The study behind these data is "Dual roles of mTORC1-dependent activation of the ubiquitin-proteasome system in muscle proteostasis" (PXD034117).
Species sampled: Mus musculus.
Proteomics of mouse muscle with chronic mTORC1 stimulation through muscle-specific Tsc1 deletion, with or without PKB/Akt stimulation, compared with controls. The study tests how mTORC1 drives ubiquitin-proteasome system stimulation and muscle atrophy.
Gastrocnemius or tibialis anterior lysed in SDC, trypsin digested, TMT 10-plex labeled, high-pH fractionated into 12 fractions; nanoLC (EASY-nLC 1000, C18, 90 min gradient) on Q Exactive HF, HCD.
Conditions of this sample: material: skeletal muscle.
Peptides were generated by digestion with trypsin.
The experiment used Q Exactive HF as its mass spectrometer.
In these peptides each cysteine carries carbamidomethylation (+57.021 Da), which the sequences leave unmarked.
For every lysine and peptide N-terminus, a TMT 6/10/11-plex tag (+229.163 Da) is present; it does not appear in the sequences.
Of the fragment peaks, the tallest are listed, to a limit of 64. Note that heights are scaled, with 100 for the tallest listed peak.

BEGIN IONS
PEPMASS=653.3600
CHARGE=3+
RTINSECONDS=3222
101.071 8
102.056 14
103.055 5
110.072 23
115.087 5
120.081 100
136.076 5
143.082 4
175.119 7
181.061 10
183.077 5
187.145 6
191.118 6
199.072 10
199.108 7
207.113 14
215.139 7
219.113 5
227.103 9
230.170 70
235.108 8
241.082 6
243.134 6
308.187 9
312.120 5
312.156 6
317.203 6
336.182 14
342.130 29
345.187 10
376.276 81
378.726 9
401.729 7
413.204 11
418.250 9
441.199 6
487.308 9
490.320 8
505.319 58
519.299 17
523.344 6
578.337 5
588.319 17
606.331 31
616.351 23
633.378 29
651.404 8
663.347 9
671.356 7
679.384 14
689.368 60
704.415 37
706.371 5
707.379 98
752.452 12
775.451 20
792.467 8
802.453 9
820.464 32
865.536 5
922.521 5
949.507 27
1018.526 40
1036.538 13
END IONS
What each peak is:
imm(Q) 101.071
imm(E) 102.056
int(AA-CO) 115.087
imm(F) 120.081
int(AA) 143.082
int(TI-CO) 187.145
int(FA-CO) 191.118
int(SF-CO) 207.113
int(TI) 215.139
int(FA) 219.113
intact tag 230.170
int(SF) 235.108
int(IE) 243.134
y3-H2O++ 308.187
b1 317.203
y1 376.276
b2 418.250
y2-H2O 487.308
y2 505.319
b3 519.299
a4 578.337
b4-H2O 588.319
b4 606.331
y3-NH3 616.351
y3 633.378
a5 679.384
b5-H2O 689.368
y4 704.415
b5 707.379
y5 775.451
a6 792.467
b6-H2O 802.453
b6 820.464
y6 922.521
b7 949.507
b8-H2O 1018.526
b8 1036.538
Best candidate: STTSTIESFAAQEK (very high, 99%)
Chemical formula: C79[13C]8H142N18[15N]2O30; Calculated monoisotopic mass: 1957.0410 Da; Error: +8.8 ppm; Intensity explained: 79%; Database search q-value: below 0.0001; Protein's organism: Mus musculus; Measured neutral mass: 1957.058 Da; Order not shown by the fragments: none